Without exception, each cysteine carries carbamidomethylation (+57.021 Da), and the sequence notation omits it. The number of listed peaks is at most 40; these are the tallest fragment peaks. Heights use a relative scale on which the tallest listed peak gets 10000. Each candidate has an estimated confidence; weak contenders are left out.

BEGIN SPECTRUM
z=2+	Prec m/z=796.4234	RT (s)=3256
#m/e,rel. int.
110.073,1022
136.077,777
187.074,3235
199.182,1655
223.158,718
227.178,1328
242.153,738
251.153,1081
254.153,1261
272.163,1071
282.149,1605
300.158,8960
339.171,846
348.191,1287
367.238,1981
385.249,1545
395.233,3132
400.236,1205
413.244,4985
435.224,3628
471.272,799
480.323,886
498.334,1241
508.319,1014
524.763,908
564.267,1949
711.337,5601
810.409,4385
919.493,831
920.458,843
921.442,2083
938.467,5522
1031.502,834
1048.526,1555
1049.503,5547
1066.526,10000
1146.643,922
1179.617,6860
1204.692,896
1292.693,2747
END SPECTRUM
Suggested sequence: EGILIQQVFESGGSK (secure)
Molecular formula: C70H114N18O24
Precursor mass error: +4.3 ppm
Intensity explained: 84%
Bond coverage: 10 of 14
Protein: Autoimmune regulator (AIRE, O43918)
Residues: 207-221
Species: Homo sapiens
Measured neutral mass: 1590.832 Da
Annotated peaks: [(348.191, "y4"), (435.224, "y5 +S"), (564.267, "y6 +E"), (711.337, "y7 +F"), (810.409, "y8 +V"), (938.467, "y9 +Q"), (1066.526, "y10 +Q"), (1179.617, "y11 +I"), (1292.693, "y12 +L"), (187.074, "b2 +EG"), (300.158, "b3 +I"), (413.244, "b4 +L"), (920.458, "y9-H2O"), (921.442, "y9-NH3"), (1048.526, "y10-H2O"), (1049.503, "y10-NH3"), (524.763, "y10-H2O++"), (282.149, "b3-H2O"), (395.233, "b4-H2O"), (508.319, "b5-H2O"), (272.163, "a3"), (385.249, "a4"), (199.182, "IL-CO internal"), (227.178, "IL internal"), (242.153, "IQ internal")]

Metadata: The sample is from Homo sapiens. Fragmented using HCD.